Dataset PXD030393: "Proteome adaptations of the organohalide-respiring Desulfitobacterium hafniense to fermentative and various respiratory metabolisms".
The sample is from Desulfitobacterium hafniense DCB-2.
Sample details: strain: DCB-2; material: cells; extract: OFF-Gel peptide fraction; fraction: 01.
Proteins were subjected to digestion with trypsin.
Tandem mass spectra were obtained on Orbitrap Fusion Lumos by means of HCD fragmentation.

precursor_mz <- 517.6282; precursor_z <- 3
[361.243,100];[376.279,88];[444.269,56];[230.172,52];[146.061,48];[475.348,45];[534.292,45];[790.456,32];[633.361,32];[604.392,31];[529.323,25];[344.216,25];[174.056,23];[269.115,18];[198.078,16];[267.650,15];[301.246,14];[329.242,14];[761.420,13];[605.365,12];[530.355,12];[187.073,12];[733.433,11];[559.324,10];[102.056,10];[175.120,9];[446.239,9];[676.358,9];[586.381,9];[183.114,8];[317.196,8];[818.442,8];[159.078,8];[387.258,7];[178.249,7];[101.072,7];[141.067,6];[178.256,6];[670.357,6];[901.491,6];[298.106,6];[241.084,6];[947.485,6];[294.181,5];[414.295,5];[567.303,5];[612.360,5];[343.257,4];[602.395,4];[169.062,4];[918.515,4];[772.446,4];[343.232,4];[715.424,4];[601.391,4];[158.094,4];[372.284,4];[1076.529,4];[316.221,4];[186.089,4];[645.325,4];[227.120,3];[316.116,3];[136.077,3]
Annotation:
101.072: Imm-Q
102.056: Imm-E
230.172: intact tag
298.106: int(GEE-18)
316.116: int(GEE)
316.221: a1
344.216: b1
376.279: y1
475.348: y2
534.292: b2
586.381: y3-18
604.392: y3
605.365: a3
633.361: b3
715.424: y4-18
733.433: y4
761.420: b4
772.446: y5-18
790.456: y5
818.442: b5
901.491: y6-17
918.515: y6
947.485: b6
1076.529: b7
Best hit: [+229.1629]-NW[+3.9949]VQGEEVK[+229.1629]
Confidence in the match: 90%
Modified residues: a TMT 6/10/11-plex tag on the N-terminus, oxidation to kynurenine on W2 and a TMT 6/10/11-plex tag on K9
Mass error: +7.8 ppm
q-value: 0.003
Taxon: Desulfitobacterium hafniense
Neutral mass: 1549.863 Da